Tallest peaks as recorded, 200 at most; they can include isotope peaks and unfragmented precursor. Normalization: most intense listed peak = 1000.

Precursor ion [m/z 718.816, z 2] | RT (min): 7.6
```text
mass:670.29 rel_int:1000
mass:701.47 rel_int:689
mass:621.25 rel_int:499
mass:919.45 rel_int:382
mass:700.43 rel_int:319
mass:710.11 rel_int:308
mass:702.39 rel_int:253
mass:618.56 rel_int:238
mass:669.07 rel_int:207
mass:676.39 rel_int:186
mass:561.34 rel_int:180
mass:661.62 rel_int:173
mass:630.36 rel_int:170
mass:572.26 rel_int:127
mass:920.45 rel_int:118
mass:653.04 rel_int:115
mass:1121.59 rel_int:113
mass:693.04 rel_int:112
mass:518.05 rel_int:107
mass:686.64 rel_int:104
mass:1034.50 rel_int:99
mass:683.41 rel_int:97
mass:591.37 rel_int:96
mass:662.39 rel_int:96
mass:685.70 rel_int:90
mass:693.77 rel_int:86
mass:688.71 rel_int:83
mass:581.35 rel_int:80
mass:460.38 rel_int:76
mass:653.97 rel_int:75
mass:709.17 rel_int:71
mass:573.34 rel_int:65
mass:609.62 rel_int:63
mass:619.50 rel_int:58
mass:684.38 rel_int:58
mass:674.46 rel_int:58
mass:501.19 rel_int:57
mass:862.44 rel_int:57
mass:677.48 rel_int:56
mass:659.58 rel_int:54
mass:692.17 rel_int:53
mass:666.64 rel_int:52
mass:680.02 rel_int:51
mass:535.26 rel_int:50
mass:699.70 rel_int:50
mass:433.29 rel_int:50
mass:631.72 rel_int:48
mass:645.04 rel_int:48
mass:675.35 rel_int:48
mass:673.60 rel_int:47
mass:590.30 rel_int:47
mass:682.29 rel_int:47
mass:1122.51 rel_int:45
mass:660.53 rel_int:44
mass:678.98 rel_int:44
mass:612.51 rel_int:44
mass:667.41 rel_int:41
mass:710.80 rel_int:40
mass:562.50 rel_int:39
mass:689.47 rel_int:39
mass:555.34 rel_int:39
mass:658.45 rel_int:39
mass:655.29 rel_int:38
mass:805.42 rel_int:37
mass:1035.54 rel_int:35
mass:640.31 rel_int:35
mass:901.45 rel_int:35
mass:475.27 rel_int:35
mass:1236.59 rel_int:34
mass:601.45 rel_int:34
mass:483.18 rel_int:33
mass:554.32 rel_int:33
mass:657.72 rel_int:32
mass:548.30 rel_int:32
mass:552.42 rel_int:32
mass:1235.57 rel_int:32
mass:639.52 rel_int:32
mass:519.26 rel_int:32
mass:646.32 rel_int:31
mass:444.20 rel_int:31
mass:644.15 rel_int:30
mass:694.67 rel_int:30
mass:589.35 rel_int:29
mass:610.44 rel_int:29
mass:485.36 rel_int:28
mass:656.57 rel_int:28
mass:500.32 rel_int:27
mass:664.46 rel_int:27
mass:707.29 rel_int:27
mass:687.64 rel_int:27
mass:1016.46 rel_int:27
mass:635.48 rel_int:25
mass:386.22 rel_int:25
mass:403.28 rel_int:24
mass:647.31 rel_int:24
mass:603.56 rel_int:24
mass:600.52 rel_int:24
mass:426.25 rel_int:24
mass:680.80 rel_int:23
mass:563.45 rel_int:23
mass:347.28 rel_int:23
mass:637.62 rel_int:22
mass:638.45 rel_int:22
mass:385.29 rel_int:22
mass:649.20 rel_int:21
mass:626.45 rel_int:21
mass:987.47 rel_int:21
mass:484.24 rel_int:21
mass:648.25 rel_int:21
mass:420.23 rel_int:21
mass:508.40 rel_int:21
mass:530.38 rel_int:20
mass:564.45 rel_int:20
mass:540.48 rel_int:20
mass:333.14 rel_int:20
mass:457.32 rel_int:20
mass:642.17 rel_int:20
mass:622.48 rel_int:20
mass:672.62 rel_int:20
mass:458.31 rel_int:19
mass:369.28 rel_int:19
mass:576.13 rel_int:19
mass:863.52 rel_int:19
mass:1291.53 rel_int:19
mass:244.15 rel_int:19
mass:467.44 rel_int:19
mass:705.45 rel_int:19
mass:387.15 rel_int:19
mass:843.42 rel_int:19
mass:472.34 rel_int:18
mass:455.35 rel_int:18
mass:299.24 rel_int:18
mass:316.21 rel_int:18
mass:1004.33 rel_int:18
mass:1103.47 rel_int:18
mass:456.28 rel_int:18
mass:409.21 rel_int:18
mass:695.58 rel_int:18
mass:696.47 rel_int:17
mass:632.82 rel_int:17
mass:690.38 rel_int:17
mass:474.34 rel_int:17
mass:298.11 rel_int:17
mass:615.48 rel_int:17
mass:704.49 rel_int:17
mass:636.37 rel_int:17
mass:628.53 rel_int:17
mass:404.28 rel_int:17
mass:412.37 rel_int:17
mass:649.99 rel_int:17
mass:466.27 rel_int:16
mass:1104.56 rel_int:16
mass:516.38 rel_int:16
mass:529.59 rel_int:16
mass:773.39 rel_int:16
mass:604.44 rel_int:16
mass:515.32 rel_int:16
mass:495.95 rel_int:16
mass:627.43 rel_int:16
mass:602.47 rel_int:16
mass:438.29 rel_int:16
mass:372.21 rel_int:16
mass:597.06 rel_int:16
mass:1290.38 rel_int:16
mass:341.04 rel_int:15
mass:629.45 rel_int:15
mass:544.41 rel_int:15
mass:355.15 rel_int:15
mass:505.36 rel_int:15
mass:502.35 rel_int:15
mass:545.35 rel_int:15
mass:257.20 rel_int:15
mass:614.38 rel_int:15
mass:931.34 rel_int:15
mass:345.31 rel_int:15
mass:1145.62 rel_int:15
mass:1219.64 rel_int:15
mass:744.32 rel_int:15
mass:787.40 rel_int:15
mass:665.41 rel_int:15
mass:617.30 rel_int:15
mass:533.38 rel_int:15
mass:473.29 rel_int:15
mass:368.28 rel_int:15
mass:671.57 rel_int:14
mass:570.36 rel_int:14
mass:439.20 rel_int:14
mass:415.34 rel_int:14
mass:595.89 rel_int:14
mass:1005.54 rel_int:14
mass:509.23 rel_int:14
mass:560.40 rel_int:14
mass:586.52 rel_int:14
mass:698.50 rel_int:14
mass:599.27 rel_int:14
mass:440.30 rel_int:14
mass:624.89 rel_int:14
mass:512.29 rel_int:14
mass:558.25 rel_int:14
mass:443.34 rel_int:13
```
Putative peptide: NSNSDGGEGGEGTKK
Confidence: 99%
Modified residues: none
Chemical formula: C54H89N19O27
Monoisotopic mass: 1435.6175 Da
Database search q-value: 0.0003
Order taken from the database: N1-S2, G9-E11, G12-K15
Peak annotations: 433.29 y4 | 676.39 y7 | 805.42 y8 | 862.44 y9 | 919.45 y10 | 1034.50 y11 | 1121.59 y12 | 561.34 y12^2 | 1235.57 y13 | 618.56 y13^2 | 658.45 y7-H2O | 901.45 y10-H2O | 1016.46 y11-H2O | 653.04 y14-H2O^2 | 386.22 b4-NH3 | 501.19 b5-NH3 | 518.05 y11^2 or b5 | 710.11 p-H2O^2 | 502.35 b5-NH3+i | 677.48 y7+i | 863.52 y9+i | 920.45 y10+i | 1035.54 y11+i | 1122.51 y12+i

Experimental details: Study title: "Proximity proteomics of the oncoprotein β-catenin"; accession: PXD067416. The specimen is from Homo sapiens. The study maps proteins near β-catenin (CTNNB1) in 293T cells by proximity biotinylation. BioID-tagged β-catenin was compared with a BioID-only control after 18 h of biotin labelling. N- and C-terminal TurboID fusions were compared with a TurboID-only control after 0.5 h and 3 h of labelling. Sample details: strain: HEK293T; material: cells, streptavidin pull-down of biotinylated proteins; treatment: biotin; dose: 50 µM biotin; time: 18 h biotin labelling; medium: DMEM with 10% fetal bovine serum. Digestion of the proteins employed trypsin. Spectra from LTQ Orbitrap Velos, fragmentation method CID. Fragment masses are of low resolution, good to about 0.5 m/z.